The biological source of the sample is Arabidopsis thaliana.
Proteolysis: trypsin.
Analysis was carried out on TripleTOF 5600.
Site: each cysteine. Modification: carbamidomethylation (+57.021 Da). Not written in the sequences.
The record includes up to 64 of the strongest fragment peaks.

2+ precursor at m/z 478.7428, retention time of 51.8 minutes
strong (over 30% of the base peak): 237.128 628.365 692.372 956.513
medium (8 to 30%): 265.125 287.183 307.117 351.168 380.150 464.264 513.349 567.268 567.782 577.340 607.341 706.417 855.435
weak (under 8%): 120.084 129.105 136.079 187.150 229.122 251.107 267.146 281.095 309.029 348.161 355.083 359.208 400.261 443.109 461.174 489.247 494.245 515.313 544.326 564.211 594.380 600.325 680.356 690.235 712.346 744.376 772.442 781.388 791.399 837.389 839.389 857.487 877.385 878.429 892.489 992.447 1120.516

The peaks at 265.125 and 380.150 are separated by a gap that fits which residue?
A gap of 115.025 fits aspartate (D), residue mass 115.027.

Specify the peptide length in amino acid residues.
8 residues.

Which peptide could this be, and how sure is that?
{"TYDLLM[Oxidation]GK": "98%"}

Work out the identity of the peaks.
692.37 y6 | 237.13 a2 | 464.26 y4 | 380.15 b3 | 351.17 y3 | 265.13 b2 | 577.34 y5 | 855.44 y7 | 136.08 imm. Y | 129.11 y1-H2O | 400.26 y4-CH4SO

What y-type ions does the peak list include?
y3, y4, y5, y6 and y7.